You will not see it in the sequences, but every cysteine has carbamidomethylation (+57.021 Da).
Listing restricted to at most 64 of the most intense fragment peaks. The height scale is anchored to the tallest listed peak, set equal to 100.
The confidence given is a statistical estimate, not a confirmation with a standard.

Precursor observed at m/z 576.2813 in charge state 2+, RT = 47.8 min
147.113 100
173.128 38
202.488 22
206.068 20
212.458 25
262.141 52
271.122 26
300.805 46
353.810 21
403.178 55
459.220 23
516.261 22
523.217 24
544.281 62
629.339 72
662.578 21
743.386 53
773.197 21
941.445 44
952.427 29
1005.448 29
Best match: MRDILNM(+15.99)DK (confident)
PTMs: oxidation on M7 | Chemical formula: C46H82N14O16S2 | Monoisotopic mass: 1150.5475 Da | Precursor mass error: +0.5 ppm | Intensity explained: 70% | Bonds covered: 6 of 8 | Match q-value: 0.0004 | Observed mass: 1150.548 Da | Order not fixed by the main ion series: M1-D3
Ion assignments: 147.11 [y1]; 262.14 [y2]; 271.12 [b2-NH3]; 403.18 [b3]; 459.22 [y4-CH4SO]; 516.26 [b4]; 523.22 [y4]; 544.28 [parent-CH4SO++]; 629.34 [b5]; 743.39 [b6]; 941.45 [b8-CH4SO]; 1005.45 [b8]

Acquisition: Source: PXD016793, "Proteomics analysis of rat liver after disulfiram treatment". Origin (species): Rattus norvegicus. Sample conditions: strain: Sprague-Dawley; material: liver; treatment: none (standard diet alone); dose: 0 mg/kg body weight; medium: standard diet; time: 12 weeks. Digested with trypsin. Spectra were recorded on Q Exactive using HCD fragmentation.